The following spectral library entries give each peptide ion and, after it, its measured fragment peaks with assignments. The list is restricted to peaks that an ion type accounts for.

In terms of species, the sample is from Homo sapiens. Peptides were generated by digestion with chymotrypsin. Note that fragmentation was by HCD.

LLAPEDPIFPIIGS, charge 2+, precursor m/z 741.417
145.061; 142 y2-H2O
163.072; 120 y2
171.113; 188 int. IG
183.149; 318 int. PI-CO
199.181; 209 a2
211.144; 371 int. PI
227.103; 46 int. PE
227.176; 413 b2
258.145; 220 y3-H2O
276.156; 255 y3
298.213; 165 b3
324.229; 208 int. PII
342.130; 354 int. PED
358.213; 181 int. PIF
381.250; 78 int. PIIG
413.168; 127 int. APED
468.283; 85 y5-H2O
471.298; 126 int. IFPI
486.294; 496 y5
552.268; 229 int. PEDPI
568.351; 108 int. PIFPI
621.326; 40 b6-H2O
633.362; 148 y6
639.336; 119 b6
681.434; 86 int. PIFPII
699.336; 388 int. PEDPIF
736.389; 82 b7
843.499; 55 y8
849.473; 432 b8
968.546; 61 a9
978.531; 50 b9-H2O
996.542; 999 b9
1093.594; 105 b10
1206.679; 363 b11
Certainty: high, 99%

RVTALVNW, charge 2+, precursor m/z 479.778
159.092; 285 Imm-W
185.165; 12 int. LV-CO
187.087; 15 y1-H2O
205.098; 356 y1
213.160; 15 int. LV
214.119; 67 int. VN
256.177; 12 b2
271.177; 12 b5++
301.130; 33 y2-H2O
302.114; 348 y2-NH3
319.141; 242 y2
357.226; 16 b3
400.268; 24 a4
401.183; 36 y3-NH3
411.236; 13 b4-NH3
428.263; 204 b4
471.265; 636 parent-NH3++
513.352; 220 a5
524.321; 29 b5-NH3
541.347; 999 b5
612.421; 517 a6
623.389; 16 b6-NH3
640.416; 780 b6
726.464; 164 a7
737.432; 55 b7-NH3
754.458; 728 b7
Certainty: high, 99%

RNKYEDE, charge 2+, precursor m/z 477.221
102.055; 166 Imm-E
130.050; 103 y1-H2O
136.076; 545 Imm-Y
148.061; 406 y1
245.077; 275 y2-H2O
254.125; 38 b2-NH3
263.088; 535 y2
265.119; 78 int. YE-CO
271.152; 156 b2
272.654; 274 b4-H2O++
281.659; 94 b4++
293.114; 105 int. YE
337.175; 37 b5-H2O++
346.181; 286 b5++
374.120; 38 y3-H2O
382.221; 68 b3-NH3
394.689; 123 b6-H2O++
395.182; 84 b6-NH3++
399.247; 332 b3
403.695; 999 b6++
408.141; 51 int. YED
468.216; 246 parent-H2O++
468.711; 166 parent-NH3++
534.316; 180 a4
544.301; 103 b4-H2O
562.311; 332 b4
663.359; 203 a5
673.343; 49 b5-H2O
674.328; 69 b5-NH3
691.354; 673 b5
788.370; 53 b6-H2O
789.357; 48 b6-NH3
806.381; 252 b6
Certainty: high, 99%

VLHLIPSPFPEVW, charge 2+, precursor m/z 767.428
205.098; 389 y1
298.177; 153 int. IPS
304.166; 374 y2
326.172; 484 int. PEV
350.220; 226 b3
463.304; 638 b4
530.263; 451 y4
548.394; 136 a5
576.389; 999 b5
655.311; 133 int. PSPFPE
661.354; 457 y11++
742.464; 126 b7-H2O
760.474; 147 b7
1004.596; 893 b9
1230.692; 480 b11
1329.761; 203 b12
Certainty: high, 99%

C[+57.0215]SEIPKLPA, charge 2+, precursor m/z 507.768
102.055; 29 Imm-E
133.043; 153 a1
183.150; 30 int. IP-CO
187.108; 999 y2
211.145; 46 int. IP
215.140; 44 int. EI-CO
220.076; 163 a2
226.156; 481 int. PK
230.060; 78 b2-H2O
243.135; 37 int. EI
248.071; 193 b2
300.193; 138 y3
339.240; 463 int. IPK
359.103; 247 b3-H2O
377.114; 487 b3
405.714; 31 b7-H2O++
452.325; 96 int. IPKL
462.203; 78 a4
472.188; 43 b4-H2O
490.198; 120 b4
498.764; 29 parent-H2O++
525.341; 394 y5
638.425; 74 y6
715.346; 33 b6
767.468; 29 y7
800.435; 64 a7
810.420; 82 b7-H2O
811.409; 46 b7-NH3
828.430; 192 b7
Certainty: high, 99%